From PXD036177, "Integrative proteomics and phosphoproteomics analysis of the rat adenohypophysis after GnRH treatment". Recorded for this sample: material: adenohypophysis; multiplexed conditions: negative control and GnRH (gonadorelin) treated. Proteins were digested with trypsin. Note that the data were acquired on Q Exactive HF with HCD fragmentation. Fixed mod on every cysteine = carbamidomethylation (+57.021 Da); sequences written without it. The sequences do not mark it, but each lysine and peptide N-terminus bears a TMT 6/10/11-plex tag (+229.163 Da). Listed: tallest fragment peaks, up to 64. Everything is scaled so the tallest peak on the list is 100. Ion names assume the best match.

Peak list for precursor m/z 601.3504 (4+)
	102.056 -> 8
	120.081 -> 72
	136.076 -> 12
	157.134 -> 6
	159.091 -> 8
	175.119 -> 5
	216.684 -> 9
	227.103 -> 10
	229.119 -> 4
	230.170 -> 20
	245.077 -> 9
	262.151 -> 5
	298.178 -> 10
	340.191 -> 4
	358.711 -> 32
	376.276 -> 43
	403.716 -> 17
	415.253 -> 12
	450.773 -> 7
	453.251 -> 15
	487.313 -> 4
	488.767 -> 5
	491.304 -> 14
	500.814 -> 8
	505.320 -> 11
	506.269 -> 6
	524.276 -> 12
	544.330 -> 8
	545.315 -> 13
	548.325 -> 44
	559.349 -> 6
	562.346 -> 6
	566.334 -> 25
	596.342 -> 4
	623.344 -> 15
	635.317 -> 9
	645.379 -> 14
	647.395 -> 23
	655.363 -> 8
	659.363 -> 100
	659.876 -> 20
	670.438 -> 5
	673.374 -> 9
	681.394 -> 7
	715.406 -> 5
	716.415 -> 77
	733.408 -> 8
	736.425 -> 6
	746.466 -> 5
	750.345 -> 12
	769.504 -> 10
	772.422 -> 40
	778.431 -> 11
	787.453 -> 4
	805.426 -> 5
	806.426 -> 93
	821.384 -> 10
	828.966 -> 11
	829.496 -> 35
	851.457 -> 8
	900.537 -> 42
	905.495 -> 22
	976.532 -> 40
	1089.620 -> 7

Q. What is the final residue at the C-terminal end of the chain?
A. Residue: lysine (K).

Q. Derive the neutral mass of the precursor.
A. It comes to 2401.372 Da, via (m/z − 1.00728) × 4.

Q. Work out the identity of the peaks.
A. y1 at 376.276 | y2 at 491.304 | y3 at 548.325 | y4 at 647.395 | y5 at 746.466 | y13++ at 851.457 | b5++ at 500.814 | b6++ at 566.334 | b9++ at 772.422 | b10++ at 828.966 | y12-NH3++ at 778.431 | immonium E at 102.056 | immonium W at 159.091 | whole tag at 230.170

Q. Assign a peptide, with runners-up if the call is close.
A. KNEGLMWPELVVGDK
Reliability: confident

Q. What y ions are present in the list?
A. y1, y2, y3, y4, y5 and y13.